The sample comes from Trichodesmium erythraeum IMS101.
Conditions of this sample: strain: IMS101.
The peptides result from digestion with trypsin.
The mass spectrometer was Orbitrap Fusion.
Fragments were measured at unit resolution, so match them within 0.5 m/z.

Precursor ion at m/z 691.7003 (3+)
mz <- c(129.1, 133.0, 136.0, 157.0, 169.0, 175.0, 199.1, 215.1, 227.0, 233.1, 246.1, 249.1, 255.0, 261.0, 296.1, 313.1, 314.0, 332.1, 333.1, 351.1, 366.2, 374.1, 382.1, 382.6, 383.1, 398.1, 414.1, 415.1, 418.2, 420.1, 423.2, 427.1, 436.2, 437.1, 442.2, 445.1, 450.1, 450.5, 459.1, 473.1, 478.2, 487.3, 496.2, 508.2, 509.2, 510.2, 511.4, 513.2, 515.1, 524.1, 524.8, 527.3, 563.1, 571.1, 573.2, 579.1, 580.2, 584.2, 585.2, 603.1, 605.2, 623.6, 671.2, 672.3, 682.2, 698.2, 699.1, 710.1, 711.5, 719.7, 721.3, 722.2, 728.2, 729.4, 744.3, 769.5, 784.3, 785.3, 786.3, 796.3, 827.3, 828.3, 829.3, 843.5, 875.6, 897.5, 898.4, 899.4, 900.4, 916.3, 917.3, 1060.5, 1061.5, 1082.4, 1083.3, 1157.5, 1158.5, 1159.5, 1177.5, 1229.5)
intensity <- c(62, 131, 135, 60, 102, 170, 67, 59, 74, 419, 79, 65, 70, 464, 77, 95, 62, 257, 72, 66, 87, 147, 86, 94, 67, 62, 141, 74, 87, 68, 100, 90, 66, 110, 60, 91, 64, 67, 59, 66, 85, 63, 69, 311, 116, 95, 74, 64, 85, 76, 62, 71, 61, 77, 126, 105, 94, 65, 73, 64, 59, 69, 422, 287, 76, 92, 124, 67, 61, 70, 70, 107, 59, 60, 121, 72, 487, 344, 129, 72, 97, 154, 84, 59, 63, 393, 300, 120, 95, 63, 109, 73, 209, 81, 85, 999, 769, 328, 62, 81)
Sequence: M[Oxidation]LALQGNTAPYLLYAYVR
Chance of being right: 99%
Formula: C96H149N23O26S | Monoisotopic mass: 2072.0765 Da | Precursor mass error: +1.2 ppm | Cleavages seen: 15 of 17 | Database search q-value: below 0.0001 | Protein's organism: Trichodesmium erythraeum | Observed mass: 2072.079 Da
Marked peaks: 136.0: imm(Y), 157.0: y1-H2O, 175.0: y1, 233.1: a2, 261.0: b2, 332.1: b3, 420.1: y3-NH3, 423.2: b8^2, 427.1: b4-H2O, 437.1: y3, 445.1: b4, 508.2: y4, 509.2: y4 isotope, 573.2: b5, 579.1: y9^2, 671.2: y5, 722.2: y12^2, 744.3: b7, 784.3: y6, 827.3: b8-H2O, 828.3: b8-NH3, 829.3: b8-NH3 isotope, 897.5: y7, 916.3: b9, 1060.5: y8, 1157.5: y9, 1158.5: y9 isotope